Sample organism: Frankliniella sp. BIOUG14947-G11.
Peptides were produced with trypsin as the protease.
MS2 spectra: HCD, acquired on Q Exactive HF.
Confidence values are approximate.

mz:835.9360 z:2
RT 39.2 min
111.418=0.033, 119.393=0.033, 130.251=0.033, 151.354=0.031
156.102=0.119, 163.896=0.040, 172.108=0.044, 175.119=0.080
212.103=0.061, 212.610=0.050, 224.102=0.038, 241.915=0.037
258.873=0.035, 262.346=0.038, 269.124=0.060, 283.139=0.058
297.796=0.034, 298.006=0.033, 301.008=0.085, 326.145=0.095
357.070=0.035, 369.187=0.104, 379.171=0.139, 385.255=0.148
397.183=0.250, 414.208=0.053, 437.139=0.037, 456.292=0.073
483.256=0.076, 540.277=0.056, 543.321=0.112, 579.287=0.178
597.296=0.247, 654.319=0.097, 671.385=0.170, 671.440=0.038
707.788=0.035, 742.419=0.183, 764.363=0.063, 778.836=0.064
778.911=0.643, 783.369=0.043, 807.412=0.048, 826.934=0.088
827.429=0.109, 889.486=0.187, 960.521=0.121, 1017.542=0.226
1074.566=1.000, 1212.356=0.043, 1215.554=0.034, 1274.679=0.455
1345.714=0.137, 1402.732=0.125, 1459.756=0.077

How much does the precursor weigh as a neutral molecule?
The calculation (m/z − 1.00728) × 2 returns 1669.857 Da.

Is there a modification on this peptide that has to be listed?
Yes. Mods: lactylation on K7.

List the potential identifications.
GGPGGAK[+72.0211]GGAFAGASAPIR, very likely, 90%

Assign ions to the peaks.
175.119 y1
212.103 b3
269.124 b4
283.139 int. PGGA
326.145 b5
369.187 a6
379.171 b6-H2O
385.255 y3
397.183 b6
456.292 y4
483.256 int. PGGAK[+72.0211]
540.277 int. PGGAK[+72.0211]G
543.321 y5
579.287 b7-H2O
597.296 b7
654.319 b8
671.385 y7
742.419 y8
764.363 b10-H2O
778.911 y17++
807.412 y18++
826.934 precursor-H2O++
827.429 precursor-H2O++ 13C
889.486 y9
960.521 y10
1017.542 y11
1074.566 y12
1274.679 y13
1345.714 y14
1402.732 y15
1459.756 y16